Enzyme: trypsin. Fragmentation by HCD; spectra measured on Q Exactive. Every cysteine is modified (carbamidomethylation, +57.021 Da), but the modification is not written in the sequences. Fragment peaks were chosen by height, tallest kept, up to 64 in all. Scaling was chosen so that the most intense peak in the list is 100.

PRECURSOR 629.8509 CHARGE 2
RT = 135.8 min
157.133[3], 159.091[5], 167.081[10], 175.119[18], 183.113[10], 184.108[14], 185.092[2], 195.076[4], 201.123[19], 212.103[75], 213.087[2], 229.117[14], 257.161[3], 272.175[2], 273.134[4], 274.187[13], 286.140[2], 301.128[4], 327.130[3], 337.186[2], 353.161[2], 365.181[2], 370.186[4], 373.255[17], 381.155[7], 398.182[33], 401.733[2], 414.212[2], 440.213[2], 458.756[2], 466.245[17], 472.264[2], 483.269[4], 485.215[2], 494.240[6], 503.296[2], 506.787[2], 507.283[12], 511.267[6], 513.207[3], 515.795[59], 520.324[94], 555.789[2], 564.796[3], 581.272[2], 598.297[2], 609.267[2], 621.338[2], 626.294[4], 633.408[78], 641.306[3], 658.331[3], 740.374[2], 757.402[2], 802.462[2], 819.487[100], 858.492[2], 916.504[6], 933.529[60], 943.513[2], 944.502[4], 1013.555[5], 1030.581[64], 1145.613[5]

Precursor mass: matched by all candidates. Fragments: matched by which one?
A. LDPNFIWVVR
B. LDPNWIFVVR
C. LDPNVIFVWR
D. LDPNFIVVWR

(B)

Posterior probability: 99%
Annotated peaks: 819.49 [y6] | 520.32 [y4] | 633.41 [y5] | 212.10 [PN internal] | 1030.58 [y8] | 933.53 [y7] | 515.80 [y8²⁺] | 398.18 [PNW internal] | 201.12 [a2] | 175.12 [y1] | 373.26 [y3] | 184.11 [PN-CO internal] | 229.12 [b2] | 274.19 [y2] | 507.28 [y8-NH3²⁺] | 511.27 [PNWI internal] | 916.50 [y7-NH3] | 159.09 [W immonium] | 1145.61 [y9] | 1013.56 [y8-NH3] | 301.13 [NW internal] | 273.13 [NW-CO internal] | 626.29 [b5] | 257.16 [y2-NH3] | 513.21 [DPNW internal] | 327.13 [DPN internal] | 658.33 [PNWIF internal] | 564.80 [y9-NH3²⁺] | 185.09 [DP-CO internal] | 213.09 [DP internal] | 503.30 [y4-NH3] | 458.76 [y7-NH3²⁺] | 757.40 [PNWIFV internal] | 621.34 [parent-NH3²⁺] | 414.21 [NWI internal] | 401.73 [y6-NH3²⁺] | 598.30 [a5] | 609.27 [b5-NH3] | 440.21 [b4] | 802.46 [y6-NH3]